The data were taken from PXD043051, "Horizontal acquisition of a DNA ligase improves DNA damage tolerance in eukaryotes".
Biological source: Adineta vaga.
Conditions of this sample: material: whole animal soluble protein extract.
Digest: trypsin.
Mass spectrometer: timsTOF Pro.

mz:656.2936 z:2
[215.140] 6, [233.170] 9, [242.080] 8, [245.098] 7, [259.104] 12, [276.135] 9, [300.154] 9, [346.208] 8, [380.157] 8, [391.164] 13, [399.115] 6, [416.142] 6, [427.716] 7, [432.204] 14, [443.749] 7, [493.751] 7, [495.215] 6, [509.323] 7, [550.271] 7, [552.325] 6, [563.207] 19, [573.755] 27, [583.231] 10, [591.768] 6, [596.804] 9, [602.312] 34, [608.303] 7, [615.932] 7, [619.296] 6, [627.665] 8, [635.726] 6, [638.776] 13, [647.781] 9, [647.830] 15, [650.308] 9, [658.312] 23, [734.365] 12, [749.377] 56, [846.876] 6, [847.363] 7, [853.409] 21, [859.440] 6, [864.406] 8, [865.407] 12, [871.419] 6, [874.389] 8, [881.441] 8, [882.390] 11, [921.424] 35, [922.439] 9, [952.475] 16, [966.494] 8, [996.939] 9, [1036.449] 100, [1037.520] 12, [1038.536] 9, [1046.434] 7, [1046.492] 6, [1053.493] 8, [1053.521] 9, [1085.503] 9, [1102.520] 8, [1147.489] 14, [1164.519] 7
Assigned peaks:
y3 +C(+57.02)PR 432.204
y5 +GL 602.312
y6 +F 749.377
y7 +D 864.406
y8 +G 921.424
y9 +N(+0.98) 1036.449
y10 +Q 1164.519
b2 +FQ 276.135
b3 +N(+0.98) 391.164
b5 +GD 563.207
y7-NH3 847.363
y10-NH3 1147.489
y10-H2O(2+) 573.755
b2-NH3 259.104
p-NH3(2+) 647.781
internal-QN(+0.98)GD 416.142
Hits:
1. FQN(+0.98)GDFGLC(+57.02)PR (high, 99%)
Chemical formula: C57H82N16O18S; Calculated mass: 1310.5714 Da; Bond coverage: 7 of 10; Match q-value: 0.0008; Observed mass: 1310.573 Da